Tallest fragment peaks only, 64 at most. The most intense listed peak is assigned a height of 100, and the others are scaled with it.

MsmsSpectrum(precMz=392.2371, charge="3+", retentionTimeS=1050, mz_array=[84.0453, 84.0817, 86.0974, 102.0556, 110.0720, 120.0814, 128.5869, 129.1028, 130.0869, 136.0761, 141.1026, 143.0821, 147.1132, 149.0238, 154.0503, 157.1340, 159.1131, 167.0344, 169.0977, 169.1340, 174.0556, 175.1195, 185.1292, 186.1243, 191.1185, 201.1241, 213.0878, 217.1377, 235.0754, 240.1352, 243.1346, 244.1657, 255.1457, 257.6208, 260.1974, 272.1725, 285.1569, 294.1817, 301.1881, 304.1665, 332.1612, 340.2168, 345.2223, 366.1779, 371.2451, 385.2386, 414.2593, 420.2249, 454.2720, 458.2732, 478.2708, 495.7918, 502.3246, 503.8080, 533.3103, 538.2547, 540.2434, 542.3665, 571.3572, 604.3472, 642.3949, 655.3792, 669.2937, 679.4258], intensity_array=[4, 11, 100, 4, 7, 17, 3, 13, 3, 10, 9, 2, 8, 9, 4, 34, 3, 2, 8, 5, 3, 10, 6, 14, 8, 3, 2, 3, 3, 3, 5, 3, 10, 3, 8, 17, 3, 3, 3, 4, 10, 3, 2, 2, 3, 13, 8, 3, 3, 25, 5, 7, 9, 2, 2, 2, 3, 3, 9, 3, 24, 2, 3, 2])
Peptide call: ALYK(+57.02)AISVPR (fairly high)
PTMs: carbamidomethylation on K4; Molecular formula: C54H91N15O14; Mass error: +2.1 ppm; Share of listed intensity explained: 56%; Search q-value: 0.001; Precursor neutral mass: 1173.689 Da; Residues whose order the peaks leave open: A1-L2
Peak labels:
86.0974,immonium L/I
136.0761,immonium Y
157.1340,a2
175.1195,y1
185.1292,b2
186.1243,y3(2+)
201.1241,internal IS
255.1457,y2-NH3
272.1725,y2
371.2451,y3
414.2593,y7(2+)
420.2249,internal YK(+57.02)A
458.2732,y4
495.7918,y8(2+)
533.3103,b4
571.3572,y5
604.3472,b5
642.3949,y6

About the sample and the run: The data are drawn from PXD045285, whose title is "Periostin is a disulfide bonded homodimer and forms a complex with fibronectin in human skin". This one is from Homo sapiens. Recorded for this sample: material: skin; fraction: upper gel band. Digestion was done with trypsin. Data were collected with HCD fragmentation on Orbitrap Eclipse.